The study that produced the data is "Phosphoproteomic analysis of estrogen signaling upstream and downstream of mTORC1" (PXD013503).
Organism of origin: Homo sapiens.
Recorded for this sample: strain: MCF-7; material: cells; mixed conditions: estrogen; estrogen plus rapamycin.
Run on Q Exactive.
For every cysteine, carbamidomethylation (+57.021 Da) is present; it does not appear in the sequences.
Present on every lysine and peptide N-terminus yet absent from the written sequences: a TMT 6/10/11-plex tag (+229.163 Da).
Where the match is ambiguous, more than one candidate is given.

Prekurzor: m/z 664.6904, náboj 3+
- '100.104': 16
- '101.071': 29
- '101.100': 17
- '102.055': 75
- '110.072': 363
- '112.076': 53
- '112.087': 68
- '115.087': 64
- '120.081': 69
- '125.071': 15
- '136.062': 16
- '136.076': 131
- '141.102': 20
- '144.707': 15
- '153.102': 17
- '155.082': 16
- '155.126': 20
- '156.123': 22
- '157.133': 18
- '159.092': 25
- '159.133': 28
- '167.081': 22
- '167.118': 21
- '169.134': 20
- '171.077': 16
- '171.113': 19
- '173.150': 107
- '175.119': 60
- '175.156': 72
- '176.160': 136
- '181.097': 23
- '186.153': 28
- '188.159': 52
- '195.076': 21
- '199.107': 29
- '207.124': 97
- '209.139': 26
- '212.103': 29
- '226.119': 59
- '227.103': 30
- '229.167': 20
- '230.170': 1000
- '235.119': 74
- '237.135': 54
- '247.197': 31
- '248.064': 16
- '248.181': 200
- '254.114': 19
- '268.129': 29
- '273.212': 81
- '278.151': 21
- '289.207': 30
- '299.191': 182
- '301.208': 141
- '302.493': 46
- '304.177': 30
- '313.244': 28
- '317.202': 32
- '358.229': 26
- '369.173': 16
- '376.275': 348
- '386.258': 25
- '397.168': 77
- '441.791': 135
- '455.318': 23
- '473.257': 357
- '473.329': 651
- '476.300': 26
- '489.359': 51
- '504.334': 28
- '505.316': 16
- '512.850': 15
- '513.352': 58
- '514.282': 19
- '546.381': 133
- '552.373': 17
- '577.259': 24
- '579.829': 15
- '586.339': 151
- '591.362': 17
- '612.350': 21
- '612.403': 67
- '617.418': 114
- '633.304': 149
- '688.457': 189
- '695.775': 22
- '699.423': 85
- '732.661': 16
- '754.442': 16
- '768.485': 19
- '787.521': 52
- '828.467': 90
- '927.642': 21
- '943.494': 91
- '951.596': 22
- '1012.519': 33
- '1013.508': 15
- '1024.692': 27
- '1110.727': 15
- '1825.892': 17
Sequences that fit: unassigned